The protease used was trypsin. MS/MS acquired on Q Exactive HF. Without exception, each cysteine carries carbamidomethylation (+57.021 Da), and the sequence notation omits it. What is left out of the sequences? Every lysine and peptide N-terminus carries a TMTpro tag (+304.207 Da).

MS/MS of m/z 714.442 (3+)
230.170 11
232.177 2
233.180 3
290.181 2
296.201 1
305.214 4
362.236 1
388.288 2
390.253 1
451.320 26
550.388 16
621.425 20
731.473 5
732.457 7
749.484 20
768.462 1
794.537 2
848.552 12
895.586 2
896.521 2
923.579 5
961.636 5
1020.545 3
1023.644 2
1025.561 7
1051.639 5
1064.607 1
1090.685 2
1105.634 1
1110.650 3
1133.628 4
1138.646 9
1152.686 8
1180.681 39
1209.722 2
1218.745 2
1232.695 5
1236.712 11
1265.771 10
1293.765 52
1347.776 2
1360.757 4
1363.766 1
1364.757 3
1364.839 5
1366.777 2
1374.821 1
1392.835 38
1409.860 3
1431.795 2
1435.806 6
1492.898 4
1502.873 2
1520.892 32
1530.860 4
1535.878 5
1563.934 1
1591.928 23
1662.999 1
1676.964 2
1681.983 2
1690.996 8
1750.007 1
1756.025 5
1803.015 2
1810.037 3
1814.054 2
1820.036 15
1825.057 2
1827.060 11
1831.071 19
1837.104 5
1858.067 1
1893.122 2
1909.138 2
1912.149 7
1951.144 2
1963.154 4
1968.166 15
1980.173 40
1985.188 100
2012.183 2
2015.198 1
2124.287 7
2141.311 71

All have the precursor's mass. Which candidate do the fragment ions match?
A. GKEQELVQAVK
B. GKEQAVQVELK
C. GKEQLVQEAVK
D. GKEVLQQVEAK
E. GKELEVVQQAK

Option A. b and y ions matched to peaks: 19 for A, 9 for B, 13 for C, 7 for D and 8 for E.

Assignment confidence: 99%
Ions assigned: y1 (451.32) | y2 (550.39) | y3 (621.43) | y4 (749.48) | y5 (848.55) | y6 (961.64) | y7 (1090.69) | y8 (1218.75) | y9 (1347.78) | b1 (362.24) | b2 (794.54) | b3 (923.58) | b4 (1051.64) | b5 (1180.68) | b6 (1293.77) | b7 (1392.84) | b8 (1520.89) | b9 (1591.93) | b10 (1691.00) | y4-H2O (731.47) | y4-NH3 (732.46) | b7-H2O (1374.82) | b8-H2O (1502.87) | a3 (895.59) | a4 (1023.64) | a5 (1152.69) | a6 (1265.77) | a7 (1364.84) | a8 (1492.90) | a9 (1563.93) | a10 (1663.00) | precursor (2141.31) | tag ion (305.21)